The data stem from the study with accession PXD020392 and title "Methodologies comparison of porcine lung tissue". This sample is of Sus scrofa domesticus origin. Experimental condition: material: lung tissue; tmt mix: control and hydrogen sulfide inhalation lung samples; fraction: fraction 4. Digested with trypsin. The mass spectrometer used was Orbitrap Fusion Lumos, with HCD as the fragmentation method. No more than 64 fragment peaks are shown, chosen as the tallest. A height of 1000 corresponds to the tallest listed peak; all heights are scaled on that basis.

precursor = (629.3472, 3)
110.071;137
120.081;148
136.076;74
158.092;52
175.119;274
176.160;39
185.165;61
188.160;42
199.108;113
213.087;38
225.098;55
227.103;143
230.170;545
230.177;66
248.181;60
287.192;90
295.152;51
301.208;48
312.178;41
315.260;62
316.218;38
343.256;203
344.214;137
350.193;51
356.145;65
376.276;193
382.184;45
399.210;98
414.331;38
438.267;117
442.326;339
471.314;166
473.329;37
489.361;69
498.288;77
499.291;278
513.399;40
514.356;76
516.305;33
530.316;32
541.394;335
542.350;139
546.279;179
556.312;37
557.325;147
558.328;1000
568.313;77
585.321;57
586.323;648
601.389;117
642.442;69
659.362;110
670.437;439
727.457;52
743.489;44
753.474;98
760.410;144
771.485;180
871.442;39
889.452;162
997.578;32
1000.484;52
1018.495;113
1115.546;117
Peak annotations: 175.119 = y1 | 312.178 = y2 | 399.210 = y3 | 546.279 = y4 | 659.362 = y5 | 760.410 = y6 | 889.452 = y7 | 1018.495 = y8 | 1115.546 = y9 | 343.256 = b1 | 442.326 = b2 | 541.394 = b3 | 670.437 = b4 | 771.485 = b5 | 997.578 = b7 | 158.092 = y1-NH3 | 295.152 = y2-NH3 | 382.184 = y3-NH3 | 871.442 = y7-H2O | 1000.484 = y8-H2O | 753.474 = b5-H2O | 315.260 = a1 | 414.331 = a2 | 513.399 = a3 | 642.442 = a4 | 743.489 = a5 | 199.108 = internal-TP | 225.098 = internal-SH | 227.103 = internal-PE | 356.145 = internal-PEE | 110.071 = imm. H | 120.081 = imm. F | 230.170 = intact tag
Peptide matches:
#1 (+229.16)-LVVETPEETLFSHR (almost certain, 99%)
Chemical formula: C82[13C]4H137N20[15N]O26 | Calculated mass: 1885.0148 Da | Precursor mass error: +2.6 ppm | Explained intensity: 53% | Cleavages seen: 13 of 13 | From protein: Hyaluronan and proteoglycan link protein 3 (HAPLN3, A0A4X1U6R5) | Species: Sus scrofa | Neutral mass: 1885.020 Da | Order not shown by the fragments: none